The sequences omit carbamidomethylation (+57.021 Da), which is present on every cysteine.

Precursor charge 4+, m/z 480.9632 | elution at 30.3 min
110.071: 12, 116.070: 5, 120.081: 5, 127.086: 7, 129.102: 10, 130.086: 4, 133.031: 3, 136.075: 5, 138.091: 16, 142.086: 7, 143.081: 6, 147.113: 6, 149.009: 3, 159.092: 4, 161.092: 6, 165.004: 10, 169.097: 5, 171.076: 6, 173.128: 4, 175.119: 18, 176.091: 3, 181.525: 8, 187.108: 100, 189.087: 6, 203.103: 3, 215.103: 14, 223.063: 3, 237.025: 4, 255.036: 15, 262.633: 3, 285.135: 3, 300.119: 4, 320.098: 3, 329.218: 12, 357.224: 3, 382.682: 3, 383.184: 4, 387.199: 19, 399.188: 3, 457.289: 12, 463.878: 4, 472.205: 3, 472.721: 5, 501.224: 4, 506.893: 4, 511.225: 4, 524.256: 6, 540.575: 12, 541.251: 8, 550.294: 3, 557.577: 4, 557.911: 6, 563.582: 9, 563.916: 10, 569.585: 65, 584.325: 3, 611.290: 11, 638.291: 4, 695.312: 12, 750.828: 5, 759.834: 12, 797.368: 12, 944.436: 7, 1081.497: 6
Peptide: DVSTENGHHFWSHPDR
ID confidence: almost certain
Also possible: none close
Mods: none; Chemical formula: C83H113N27O27; Theoretical neutral mass: 1919.8299 Da; Precursor mass error: -3.2 ppm; Matched intensity: 63%; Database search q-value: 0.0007; Protein: Sarcoplasmic reticulum histidine-rich calcium-binding protein (HRC, P23327); Position in protein: 73-88; Organism: Homo sapiens; Neutral mass: 1919.824 Da
Marked peaks: 110.071 is immonium H, 120.081 is immonium F, 159.092 is immonium W, 161.092 is ST-CO internal, 171.076 is ST-H2O internal, 175.119 is y_1, 187.108 is a_2, 189.087 is ST internal, 215.103 is b_2, 262.633 is y_4++, 285.135 is HF internal, 387.199 is y_3, 399.188 is y_6++, 463.878 is y_11+++, 472.721 is y_7++, 506.893 is y_12+++, 524.256 is y_4, 540.575 is y_13+++, 541.251 is y_8++, 569.585 is y_14+++, 611.290 is y_5, 638.291 is y_10++, 695.312 is y_11++, 750.828 is y_12-H2O++, 759.834 is y_12++, 797.368 is y_6, 944.436 is y_7, 1081.497 is y_8

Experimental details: The specimen is from Homo sapiens. Recorded for this sample: strain: K562; material: whole cells; treatment: in vivo crosslinking with DSBSO; dose: 2 mM DSBSO; extract: DBCO bead affinity enrichment of crosslinked peptides, size exclusion fractionation; fraction: SEC fraction 9. Protein digestion was performed with trypsin. Measured on Orbitrap Eclipse (HCD).